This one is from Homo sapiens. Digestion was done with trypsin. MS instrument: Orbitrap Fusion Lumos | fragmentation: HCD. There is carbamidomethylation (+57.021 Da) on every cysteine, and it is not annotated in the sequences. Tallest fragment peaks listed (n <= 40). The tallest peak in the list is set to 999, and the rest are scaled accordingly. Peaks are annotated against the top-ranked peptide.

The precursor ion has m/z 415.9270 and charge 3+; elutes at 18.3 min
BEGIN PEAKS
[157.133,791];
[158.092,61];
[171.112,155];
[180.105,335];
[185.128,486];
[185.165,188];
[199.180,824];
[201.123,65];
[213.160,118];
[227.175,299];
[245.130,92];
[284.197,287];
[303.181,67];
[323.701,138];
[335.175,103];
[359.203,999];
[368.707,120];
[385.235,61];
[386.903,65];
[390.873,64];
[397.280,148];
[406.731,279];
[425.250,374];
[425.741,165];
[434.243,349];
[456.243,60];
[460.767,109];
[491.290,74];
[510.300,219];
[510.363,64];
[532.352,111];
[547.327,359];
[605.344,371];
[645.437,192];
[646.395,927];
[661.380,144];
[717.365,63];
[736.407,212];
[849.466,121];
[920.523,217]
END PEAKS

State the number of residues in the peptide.
Length: 11 residues.

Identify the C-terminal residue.
R (arginine).

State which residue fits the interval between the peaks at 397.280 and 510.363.
Spacing 113.083 -> leucine or isoleucine (L/I), residue mass 113.084.

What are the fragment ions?
185.13 y1 +R[Label:13C(6)15N(4)]
736.41 y6
368.71 y6++
425.25 y7++ +I
510.30 y9++ +GI
227.18 b2 +LI
284.20 b3 +G
397.28 b4 +I
510.36 b5 +I
199.18 a2

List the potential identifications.
LIGIINK[Label:13C(6)15N(2)]TEAR[Label:13C(6)15N(4)]
Confidence: 0.98

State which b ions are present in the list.
b2, b3, b4 and b5.